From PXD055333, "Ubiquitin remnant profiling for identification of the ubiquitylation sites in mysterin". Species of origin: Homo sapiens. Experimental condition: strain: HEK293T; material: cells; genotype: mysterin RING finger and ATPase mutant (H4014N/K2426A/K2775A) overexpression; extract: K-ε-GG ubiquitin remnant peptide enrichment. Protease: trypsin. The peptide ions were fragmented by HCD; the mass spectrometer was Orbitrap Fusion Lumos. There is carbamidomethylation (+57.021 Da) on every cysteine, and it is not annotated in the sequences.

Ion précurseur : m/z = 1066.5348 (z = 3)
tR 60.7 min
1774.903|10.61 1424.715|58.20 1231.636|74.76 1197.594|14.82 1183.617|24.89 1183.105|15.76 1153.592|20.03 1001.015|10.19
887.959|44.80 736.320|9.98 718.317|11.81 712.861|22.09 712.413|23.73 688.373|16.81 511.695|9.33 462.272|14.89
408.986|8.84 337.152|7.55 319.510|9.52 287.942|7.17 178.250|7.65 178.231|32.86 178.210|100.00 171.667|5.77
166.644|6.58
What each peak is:
y5	712.413
y9	1153.592
y12 +PSS	1424.715
y12²⁺	712.861
y16	1774.903
y16²⁺	887.959
y18²⁺ +PE	1001.015
y22²⁺	1183.105
y23²⁺ +P	1231.636
b8	736.320
b13	1197.594
b8-H2O	718.317
int PPPVA	462.272
y22²⁺+i	1183.617
Peptide call: YGGSVGSQPPPVAPEPGPVPSSPSQEPPTK(gg)R
Est. probability: 0.60
Measured neutral mass: 3196.583 Da